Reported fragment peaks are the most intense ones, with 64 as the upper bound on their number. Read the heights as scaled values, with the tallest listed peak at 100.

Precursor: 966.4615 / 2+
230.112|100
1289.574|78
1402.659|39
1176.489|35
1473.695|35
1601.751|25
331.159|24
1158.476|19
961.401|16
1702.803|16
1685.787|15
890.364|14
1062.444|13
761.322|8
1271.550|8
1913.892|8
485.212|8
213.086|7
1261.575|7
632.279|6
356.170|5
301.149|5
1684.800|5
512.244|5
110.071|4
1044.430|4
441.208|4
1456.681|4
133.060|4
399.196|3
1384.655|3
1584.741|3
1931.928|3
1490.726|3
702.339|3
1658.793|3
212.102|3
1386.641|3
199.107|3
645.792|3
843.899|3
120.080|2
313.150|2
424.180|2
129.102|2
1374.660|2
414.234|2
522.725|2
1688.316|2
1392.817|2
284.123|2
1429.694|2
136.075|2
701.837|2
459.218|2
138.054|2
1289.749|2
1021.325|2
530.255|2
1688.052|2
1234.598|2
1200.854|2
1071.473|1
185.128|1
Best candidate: AFHEFEEATNLLAQTPN, probability 99%
PTMs: none
Elemental formula: C86H126N22O29
Bond coverage: 14 of 16
Organism: Bos taurus
Measured neutral mass: 1930.908 Da
What each peak is: [(110.071, "imm H"), (120.080, "imm F"), (133.060, "y1"), (185.128, "int(LA)"), (199.107, "int(TP)"), (212.102, "y2-H2O"), (213.086, "y2-NH3"), (230.112, "y2"), (301.149, "int(AQT)"), (313.150, "y3-H2O"), (331.159, "y3"), (356.170, "b3"), (414.234, "int(LAQT)"), (441.208, "y4-H2O"), (459.218, "y4"), (485.212, "b4"), (512.244, "y5-H2O"), (522.725, "b9-H2O^2+"), (530.255, "y5"), (632.279, "b5"), (701.837, "b12^2+"), (761.322, "b6"), (890.364, "b7"), (961.401, "b8"), (1044.430, "b9-H2O"), (1062.444, "b9"), (1158.476, "b10-H2O"), (1176.489, "b10"), (1261.575, "a11"), (1289.574, "b11"), (1374.660, "a12"), (1384.655, "b12-H2O"), (1402.659, "b12"), (1429.694, "y13-H2O"), (1456.681, "b13-NH3"), (1473.695, "b13"), (1601.751, "b14"), (1684.800, "b15-H2O"), (1685.787, "b15-NH3"), (1702.803, "b15")]

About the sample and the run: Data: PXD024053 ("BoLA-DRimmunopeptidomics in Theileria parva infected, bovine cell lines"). The sample derives from Bos taurus. No protease step here; the peptides were measured undigested.